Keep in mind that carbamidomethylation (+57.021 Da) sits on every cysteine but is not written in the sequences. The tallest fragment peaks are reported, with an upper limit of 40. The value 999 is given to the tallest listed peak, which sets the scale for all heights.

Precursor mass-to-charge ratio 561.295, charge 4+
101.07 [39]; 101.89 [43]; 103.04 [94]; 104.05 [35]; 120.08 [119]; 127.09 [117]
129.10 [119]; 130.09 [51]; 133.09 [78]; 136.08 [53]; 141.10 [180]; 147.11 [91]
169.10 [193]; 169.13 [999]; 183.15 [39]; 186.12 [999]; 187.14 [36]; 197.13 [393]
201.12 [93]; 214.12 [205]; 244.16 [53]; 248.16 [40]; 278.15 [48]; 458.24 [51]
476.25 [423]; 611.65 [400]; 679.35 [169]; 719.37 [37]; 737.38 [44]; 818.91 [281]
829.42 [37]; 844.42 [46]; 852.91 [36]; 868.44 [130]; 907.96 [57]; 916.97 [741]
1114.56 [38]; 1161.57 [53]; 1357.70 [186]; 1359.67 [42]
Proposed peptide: NVPVPVYCRPLVEKDPTMK (confidence 99%)
Stretches of unproven order: N1-V2, P3-V4, C8-E13, K14-D15, P16-T17
Assignments: 104.05 = immonium M | 129.10 = y1-H2O+ | 130.09 = y1-NH3+ | 136.08 = immonium Y | 147.11 = y1+ | 169.13 = internal-VP-CO | 186.12 = a2+ | 197.13 = internal-VP | 214.12 = b2+ | 278.15 = y2+ | 458.24 = y4-H2O+ | 476.25 = y4+ | 611.65 = y15+++ | 719.37 = y6+ | 737.38 = y12++ | 818.91 = y13++ | 868.44 = y14++ | 907.96 = y15-H2O++ | 916.97 = y15++

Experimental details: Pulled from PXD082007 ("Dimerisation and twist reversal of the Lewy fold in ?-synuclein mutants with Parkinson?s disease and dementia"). Biological source: Homo sapiens. Recorded for this sample: material: brain; extract: sarkosyl-insoluble fraction; method: label-free LC-MS/MS, Q Exactive Plus. The proteins underwent trypsin digestion. Method used for fragmentation: HCD.